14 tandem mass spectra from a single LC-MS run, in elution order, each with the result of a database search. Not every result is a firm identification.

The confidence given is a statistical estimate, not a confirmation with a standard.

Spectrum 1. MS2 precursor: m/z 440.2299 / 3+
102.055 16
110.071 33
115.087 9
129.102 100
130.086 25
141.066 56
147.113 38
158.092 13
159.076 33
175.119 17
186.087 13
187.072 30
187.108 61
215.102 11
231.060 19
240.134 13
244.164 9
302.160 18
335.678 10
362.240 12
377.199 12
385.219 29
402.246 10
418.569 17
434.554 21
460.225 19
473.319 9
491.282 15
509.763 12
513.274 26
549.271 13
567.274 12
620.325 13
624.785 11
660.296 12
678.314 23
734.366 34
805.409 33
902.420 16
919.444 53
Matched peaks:
  147.11 y_1
  549.27 y_4
  678.31 y_5
  385.22 b_3
  513.27 b_4
  129.10 y_1-18
  130.09 y_1-17
  660.30 y_5-18
  377.20 b_6-17^2+
  434.55 precursor-17^3+
  102.06 E immonium
Likeliest peptide: RVEQKEEC(pam)VK [moderate, 70%]

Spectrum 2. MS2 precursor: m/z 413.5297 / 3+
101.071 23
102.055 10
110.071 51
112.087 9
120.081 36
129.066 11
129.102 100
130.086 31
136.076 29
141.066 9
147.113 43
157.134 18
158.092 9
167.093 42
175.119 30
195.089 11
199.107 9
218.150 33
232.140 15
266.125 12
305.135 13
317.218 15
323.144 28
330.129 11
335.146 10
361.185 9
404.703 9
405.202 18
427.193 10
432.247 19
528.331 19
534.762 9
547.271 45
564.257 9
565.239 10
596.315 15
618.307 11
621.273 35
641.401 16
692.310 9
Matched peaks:
  147.11 y_1
  218.15 y_2
  317.22 y_3
  432.25 y_4
  547.27 y_5
  618.31 y_6
  129.07 b_2
  323.14 b_3
  564.26 b_6
  621.27 b_7
  692.31 b_8
  129.10 y_1-18
  130.09 y_1-17
  305.14 b_3-18
  101.07 a_2
  266.13 AH(cam) internal
  330.13 DDV internal
  110.07 H immonium
Likeliest peptide: GAH(cam)PSGGADDVAK [moderate, 65%]; or (cam)-GAHPSGGADDVAK [very weak, 5%]
Positional isomers that this scan does not fully resolve.

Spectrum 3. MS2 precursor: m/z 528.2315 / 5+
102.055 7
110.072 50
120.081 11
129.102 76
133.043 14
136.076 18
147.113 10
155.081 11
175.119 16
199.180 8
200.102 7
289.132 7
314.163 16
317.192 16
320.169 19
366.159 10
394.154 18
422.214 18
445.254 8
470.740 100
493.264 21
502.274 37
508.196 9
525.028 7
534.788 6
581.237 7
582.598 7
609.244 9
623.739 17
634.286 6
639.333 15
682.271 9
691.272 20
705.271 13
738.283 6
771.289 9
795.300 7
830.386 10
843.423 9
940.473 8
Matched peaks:
  175.12 y_1
  317.19 y_3
  445.25 y_4
  502.27 y_5
  639.33 y_6
  320.17 y_6^2+
  843.42 y_8
  422.21 y_8^2+
  940.47 y_9
  470.74 y_9^2+
  314.16 y_9^3+
  534.79 y_10^2+
  582.60 y_15^3+
  394.15 b_3
  508.20 b_4
  609.24 b_5
  738.28 b_6
  795.30 b_7
  623.74 b_11^2+
  705.27 b_12^2+
  366.16 a_3
  155.08 GP internal
  200.10 QA internal
  289.13 C(cam)K internal
  102.06 E immonium
  110.07 H immonium
  120.08 F immonium
  133.04 C(cam) immonium
  136.08 Y immonium
Likeliest peptide: C(pyrocam)LHNTEGPHC(cam)GYC(cam)KPGFHGQAAR [moderate, 70%]

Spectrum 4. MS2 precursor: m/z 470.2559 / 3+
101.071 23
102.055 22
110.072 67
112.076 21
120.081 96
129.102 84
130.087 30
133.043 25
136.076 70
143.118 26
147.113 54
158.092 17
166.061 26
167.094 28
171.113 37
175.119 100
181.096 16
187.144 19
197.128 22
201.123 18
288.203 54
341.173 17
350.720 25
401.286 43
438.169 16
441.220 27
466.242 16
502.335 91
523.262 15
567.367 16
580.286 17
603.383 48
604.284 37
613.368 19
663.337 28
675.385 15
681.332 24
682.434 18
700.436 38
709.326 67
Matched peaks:
  175.12 y_1
  288.20 y_2
  401.29 y_3
  502.34 y_4
  603.38 y_5
  700.44 y_6
  350.72 y_6^2+
  466.24 b_4
  523.26 b_5
  580.29 b_6
  709.33 b_7
  158.09 y_1-17
  101.07 a_1
  681.33 a_7
  201.12 SL internal
  102.06 E immonium
  110.07 H immonium
Likeliest peptide: (cam)-ASLHGGEPTTIIR [weak, 45%]; or ASLH(cam)GGEPTTIIR [very weak, 25%]
Positional isomers that this scan does not fully resolve.

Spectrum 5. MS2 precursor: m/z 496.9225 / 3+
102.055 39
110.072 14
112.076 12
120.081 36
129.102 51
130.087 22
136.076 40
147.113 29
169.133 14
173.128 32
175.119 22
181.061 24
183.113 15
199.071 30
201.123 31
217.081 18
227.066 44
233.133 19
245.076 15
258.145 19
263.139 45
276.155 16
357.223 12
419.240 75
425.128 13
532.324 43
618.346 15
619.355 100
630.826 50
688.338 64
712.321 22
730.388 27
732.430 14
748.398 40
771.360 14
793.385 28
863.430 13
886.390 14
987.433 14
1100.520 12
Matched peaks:
  147.11 y_1
  276.16 y_2
  630.83 y_10^2+
  688.34 y_11^2+
  1100.52 b_9
  129.10 y_1-18
  130.09 y_1-17
  258.15 y_2-18
  201.12 a_2
  102.06 E immonium
Likeliest peptide: LDLRDDK(fo)DTIEK [very weak, 30%]; or LDLRDDKDT(fo)IEK [very weak, 5%]
Positional isomers that this scan does not fully resolve.

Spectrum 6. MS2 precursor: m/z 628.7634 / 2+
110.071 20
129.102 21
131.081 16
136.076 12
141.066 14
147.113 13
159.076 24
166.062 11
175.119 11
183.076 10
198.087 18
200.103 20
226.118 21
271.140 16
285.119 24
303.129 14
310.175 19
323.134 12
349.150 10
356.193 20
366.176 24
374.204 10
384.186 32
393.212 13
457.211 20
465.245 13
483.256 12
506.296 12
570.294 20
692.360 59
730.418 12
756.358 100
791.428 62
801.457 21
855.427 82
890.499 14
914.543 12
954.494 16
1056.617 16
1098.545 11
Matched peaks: none
Likeliest peptide: no reliable match

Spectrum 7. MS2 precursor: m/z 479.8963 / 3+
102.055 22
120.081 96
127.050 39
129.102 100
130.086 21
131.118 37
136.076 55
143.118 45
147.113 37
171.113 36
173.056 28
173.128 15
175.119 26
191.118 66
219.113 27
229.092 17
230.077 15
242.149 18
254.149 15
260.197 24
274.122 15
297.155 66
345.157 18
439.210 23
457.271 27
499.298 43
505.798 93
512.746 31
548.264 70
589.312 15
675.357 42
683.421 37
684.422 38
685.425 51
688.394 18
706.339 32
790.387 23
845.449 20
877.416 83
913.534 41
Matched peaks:
  147.11 y_1
  675.36 y_5
  790.39 y_6
  877.42 y_7
  439.21 y_7^2+
  512.75 y_8^2+
  548.26 y_9^2+
  173.06 b_2
  230.08 b_3
  129.10 y_1-18
  130.09 y_1-17
  242.15 GIA internal
  102.06 E immonium
  120.08 F immonium
Likeliest peptide: GN(deam)GIAFSDGERWK [very strong, 98%]
PTMs: deamidation on N2 | Species: Mus musculus

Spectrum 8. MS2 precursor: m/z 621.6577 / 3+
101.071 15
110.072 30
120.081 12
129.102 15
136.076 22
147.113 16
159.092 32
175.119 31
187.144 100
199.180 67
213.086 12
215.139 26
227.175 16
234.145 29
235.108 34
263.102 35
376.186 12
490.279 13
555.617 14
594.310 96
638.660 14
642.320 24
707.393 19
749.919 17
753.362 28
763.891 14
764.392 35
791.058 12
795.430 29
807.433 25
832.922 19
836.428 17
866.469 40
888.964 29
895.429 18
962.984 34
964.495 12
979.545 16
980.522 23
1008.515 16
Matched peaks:
  175.12 y_1
  594.31 y_5
  707.39 y_6
  964.50 y_8
  227.18 b_2
  1008.52 b_8-18
  199.18 a_2
  101.07 Q immonium
  110.07 H immonium
  159.09 W immonium
Likeliest peptide: LLWDLEQQELPANHR via the M+1 peak [strong, 90%]
PTMs: none | Species: Mus musculus

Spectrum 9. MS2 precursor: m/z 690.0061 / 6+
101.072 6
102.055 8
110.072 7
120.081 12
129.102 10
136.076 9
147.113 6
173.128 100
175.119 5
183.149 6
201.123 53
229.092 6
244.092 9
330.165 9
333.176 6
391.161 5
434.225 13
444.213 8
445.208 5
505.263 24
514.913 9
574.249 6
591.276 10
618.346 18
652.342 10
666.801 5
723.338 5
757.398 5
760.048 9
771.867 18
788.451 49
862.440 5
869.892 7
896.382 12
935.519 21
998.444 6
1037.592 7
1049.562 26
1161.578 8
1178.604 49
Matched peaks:
  175.12 y_1
  896.38 y_7
  666.80 y_11^2+
  723.34 y_12^2+
  771.87 y_13^2+
  514.91 y_13^3+
  391.16 y_6-18^2+
  102.06 E immonium
  110.07 H immonium
  120.08 F immonium
  136.08 Y immonium
Likeliest peptide: C(cam)KEGKPVYISLPHFLHASPDVSEPIEGLHPNEDEHR via the M+1 peak [weak, 60%]

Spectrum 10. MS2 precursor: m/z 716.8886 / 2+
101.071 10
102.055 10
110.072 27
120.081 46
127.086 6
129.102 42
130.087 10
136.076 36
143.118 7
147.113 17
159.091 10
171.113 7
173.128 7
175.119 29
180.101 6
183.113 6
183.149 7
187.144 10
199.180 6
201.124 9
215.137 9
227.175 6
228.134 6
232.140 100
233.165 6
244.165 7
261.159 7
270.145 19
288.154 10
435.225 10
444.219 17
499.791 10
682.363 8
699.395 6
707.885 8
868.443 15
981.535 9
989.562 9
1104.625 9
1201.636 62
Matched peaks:
  175.12 y_1
  232.14 y_2
  444.22 y_4
  699.40 y_6
  288.15 b_3
  435.23 b_4
  989.56 b_8
  1201.64 b_10
  682.36 y_6-17
  868.44 y_7-17
  981.54 y_8-17
  270.15 b_3-18
  707.89 precursor-18^2+
  173.13 SL-28 internal
  183.11 SL-18 internal
  201.12 SL internal
  233.17 LF-28 internal
  261.16 LF internal
  120.08 F immonium
  159.09 W immonium
Likeliest peptide: SSLFLWVRPN(deam)GR [very strong, 99%]
PTMs: deamidation on N10 | Species: Mus musculus

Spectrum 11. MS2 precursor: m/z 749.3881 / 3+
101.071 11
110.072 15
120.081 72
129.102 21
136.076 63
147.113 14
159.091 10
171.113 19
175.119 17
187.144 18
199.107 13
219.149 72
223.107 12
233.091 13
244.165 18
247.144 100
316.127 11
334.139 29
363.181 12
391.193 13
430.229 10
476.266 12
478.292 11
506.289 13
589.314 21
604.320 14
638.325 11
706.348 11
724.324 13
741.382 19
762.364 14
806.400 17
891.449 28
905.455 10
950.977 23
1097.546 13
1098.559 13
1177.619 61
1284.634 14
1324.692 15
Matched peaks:
  147.11 y_1
  430.23 y_3
  638.33 y_5
  1177.62 y_10
  589.31 y_10^2+
  1324.69 y_11
  950.98 y_17^2+
  247.14 b_2
  129.10 y_1-18
  219.15 a_2
  171.11 PT-28 internal
  199.11 PT internal
  110.07 H immonium
  120.08 F immonium
  136.08 Y immonium
Likeliest peptide: VFVPTGYSAFPSEILHAPE(cam)K [very weak, 35%]

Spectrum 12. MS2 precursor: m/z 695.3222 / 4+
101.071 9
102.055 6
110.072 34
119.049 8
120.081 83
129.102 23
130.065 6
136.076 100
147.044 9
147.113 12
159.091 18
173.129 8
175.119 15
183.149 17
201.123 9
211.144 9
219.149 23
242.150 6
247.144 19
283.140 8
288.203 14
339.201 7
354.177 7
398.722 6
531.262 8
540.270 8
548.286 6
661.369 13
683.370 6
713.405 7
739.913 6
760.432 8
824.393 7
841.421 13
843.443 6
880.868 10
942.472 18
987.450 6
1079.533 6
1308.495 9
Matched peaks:
  147.11 y_1
  1308.50 y_10
  880.87 y_14^2+
  247.14 b_2
  129.10 y_1-18
  843.44 b_8-17
  219.15 a_2
  283.14 PAN internal
  339.20 PLQ internal
  354.18 PANA internal
  101.07 Q immonium
  102.06 E immonium
  110.07 H immonium
  120.08 F immonium
Likeliest peptide: FVLPANAFASPLQNPDN(deam)HC(cam)FC(cam)TEK [weak, 50%]

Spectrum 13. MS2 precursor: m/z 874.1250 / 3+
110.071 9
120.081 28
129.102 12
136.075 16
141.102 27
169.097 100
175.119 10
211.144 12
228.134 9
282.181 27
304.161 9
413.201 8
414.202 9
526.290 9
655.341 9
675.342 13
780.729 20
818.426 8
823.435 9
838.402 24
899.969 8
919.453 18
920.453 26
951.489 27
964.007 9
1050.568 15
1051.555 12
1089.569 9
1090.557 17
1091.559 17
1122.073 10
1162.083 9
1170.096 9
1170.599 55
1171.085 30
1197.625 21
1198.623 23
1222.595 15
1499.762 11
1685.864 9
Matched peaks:
  175.12 y_1
  304.16 y_2
  675.34 y_5
  838.40 y_6
  951.49 y_7
  1197.63 y_9
  1170.10 y_20^2+
  169.10 b_2
  282.18 b_3
  823.44 b_8
  141.10 a_2
  211.14 LP internal
  655.34 PSTQQL internal
  120.08 F immonium
  136.08 Y immonium
  1198.62 y_9 isotope
Likeliest peptide: PALPSTQQLSVDSVFVLYNKEER [strong, 90%]
PTMs: none | Species: Mus musculus

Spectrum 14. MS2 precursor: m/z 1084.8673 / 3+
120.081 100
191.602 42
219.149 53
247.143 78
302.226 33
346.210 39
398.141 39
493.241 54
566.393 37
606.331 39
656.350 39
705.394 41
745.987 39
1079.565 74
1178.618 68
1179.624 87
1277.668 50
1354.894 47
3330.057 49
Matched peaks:
  493.24 y_4
  606.33 y_5
  705.39 y_6
  1079.57 y_9
  1178.62 y_10
  247.14 b_2
  346.21 b_3
  656.35 b_7-18
  219.15 a_2
  120.08 F immonium
  1179.62 y_10 isotope
Likeliest peptide: FVVAAGEDM(ox)HQVTDGSVDVVVC(cam)TLVLC(cam)SVK via the M+2 peak [weak, 55%]; or FVVAAGEDMH(ox)QVTDGSVDVVVC(cam)TLVLC(cam)SVK via the M+2 peak [very weak, 5%]
Positional isomers that this scan does not fully resolve.

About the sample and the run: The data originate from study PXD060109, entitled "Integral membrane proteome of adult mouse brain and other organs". The sample material stems from Mus musculus. The sample: genotype: wild type; material: lung; extract: integral membrane fraction (carbonate-extracted); time: adult. The protease used was trypsin.